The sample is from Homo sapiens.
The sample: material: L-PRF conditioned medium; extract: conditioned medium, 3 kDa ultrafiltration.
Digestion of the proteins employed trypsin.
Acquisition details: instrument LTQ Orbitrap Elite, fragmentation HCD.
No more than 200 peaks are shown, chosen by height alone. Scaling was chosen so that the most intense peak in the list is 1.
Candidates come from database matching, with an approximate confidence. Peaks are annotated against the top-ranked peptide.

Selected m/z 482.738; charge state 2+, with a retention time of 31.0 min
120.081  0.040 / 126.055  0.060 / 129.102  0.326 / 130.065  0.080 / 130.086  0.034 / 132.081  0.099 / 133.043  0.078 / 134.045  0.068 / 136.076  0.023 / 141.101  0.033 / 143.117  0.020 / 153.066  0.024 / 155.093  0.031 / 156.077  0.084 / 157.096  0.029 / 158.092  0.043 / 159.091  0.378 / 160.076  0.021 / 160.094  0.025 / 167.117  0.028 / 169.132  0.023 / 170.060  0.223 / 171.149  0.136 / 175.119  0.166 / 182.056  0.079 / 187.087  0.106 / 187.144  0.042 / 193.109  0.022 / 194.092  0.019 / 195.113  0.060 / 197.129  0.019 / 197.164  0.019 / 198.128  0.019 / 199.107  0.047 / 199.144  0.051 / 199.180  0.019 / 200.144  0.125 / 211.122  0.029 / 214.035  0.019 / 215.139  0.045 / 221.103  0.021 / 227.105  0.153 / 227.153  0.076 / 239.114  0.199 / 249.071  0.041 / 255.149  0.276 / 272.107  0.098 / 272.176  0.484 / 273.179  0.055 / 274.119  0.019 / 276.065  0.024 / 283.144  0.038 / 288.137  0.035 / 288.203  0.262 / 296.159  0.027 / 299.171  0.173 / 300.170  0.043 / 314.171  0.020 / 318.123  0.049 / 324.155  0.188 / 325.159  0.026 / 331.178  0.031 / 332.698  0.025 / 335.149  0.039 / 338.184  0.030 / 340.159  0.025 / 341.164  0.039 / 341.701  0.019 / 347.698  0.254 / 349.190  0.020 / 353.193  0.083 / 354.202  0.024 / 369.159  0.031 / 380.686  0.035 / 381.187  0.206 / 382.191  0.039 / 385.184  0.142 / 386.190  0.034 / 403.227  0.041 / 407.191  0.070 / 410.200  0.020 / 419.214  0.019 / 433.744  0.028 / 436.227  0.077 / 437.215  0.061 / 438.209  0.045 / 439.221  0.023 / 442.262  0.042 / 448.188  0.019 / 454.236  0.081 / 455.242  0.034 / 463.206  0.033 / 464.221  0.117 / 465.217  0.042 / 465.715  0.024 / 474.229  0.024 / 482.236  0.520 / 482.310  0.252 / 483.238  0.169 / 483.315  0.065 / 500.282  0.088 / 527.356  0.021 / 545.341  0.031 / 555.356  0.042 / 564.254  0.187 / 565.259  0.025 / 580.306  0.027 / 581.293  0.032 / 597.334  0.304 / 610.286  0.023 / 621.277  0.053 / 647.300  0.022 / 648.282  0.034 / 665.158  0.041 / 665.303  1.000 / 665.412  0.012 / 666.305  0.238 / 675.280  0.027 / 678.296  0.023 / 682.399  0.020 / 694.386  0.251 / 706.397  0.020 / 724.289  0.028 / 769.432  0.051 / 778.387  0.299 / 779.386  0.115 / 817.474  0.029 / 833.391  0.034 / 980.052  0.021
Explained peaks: 175.119 y1, 335.149 y2, 463.206 y3, 564.254 y4, 665.303 y5, 778.387 y6, 300.170 b2, 158.092 y1-NH3, 318.123 y2-NH3, 274.119 y4-NH3++, 648.282 y5-NH3, 381.187 y6-NH3++, 272.176 a2, 133.043 immonium C(cam), 159.091 immonium W, 160.094 immonium W isotope, 273.179 a2 isotope, 565.259 y4 isotope, 666.305 y5 isotope, 779.386 y6 isotope
Top candidate: WITTQC(cam)R - 99%
Modifications: carbamidomethylation on C6
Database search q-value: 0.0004
Protein match: Transgelin-2 (TAGLN2, P37802)
Location: 33-39
Neutral mass: 963.461 Da
Specificity: one end was not made by the enzyme
Order not shown by the fragments: none